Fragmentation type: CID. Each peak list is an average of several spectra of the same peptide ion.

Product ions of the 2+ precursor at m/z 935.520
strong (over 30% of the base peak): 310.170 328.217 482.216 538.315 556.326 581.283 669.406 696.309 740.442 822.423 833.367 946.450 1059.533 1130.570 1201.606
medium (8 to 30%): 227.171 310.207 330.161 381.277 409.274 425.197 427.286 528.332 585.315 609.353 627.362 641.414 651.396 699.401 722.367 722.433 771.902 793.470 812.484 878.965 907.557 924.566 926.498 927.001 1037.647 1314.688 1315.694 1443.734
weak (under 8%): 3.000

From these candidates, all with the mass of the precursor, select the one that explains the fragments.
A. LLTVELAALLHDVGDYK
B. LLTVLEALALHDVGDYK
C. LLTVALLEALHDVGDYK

A, which is LLTVELAALLHDVGDYK. Matched b and y ions stand at 24 for A, 21 for B and 17 for C.

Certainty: almost certain
Ion assignments: 227.171 b2, 310.170 y2, 310.207 b3-H2O, 328.217 b3, 330.161 internal TVE, 409.274 b4-H2O, 425.197 y3, 427.286 b4, 482.216 y4, 528.332 a5, 538.315 b5-H2O, 556.326 b5, 581.283 y5, 641.414 a6, 651.396 b6-H2O, 669.406 b6, 696.309 y6, 722.367 y13(2+), 722.433 b7-H2O, 740.442 b7, 771.902 y14(2+), 793.470 b8-H2O, 822.423 y15(2+), 833.367 y7, 878.965 y16(2+), 924.566 b9, 926.498 prec-H2O(2+), 927.001 prec-NH3(2+), 946.450 y8, 1037.647 b10, 1059.533 y9, 1130.570 y10, 1201.606 y11, 1314.688 y12, 1315.694 y12 iso1, 1443.734 y13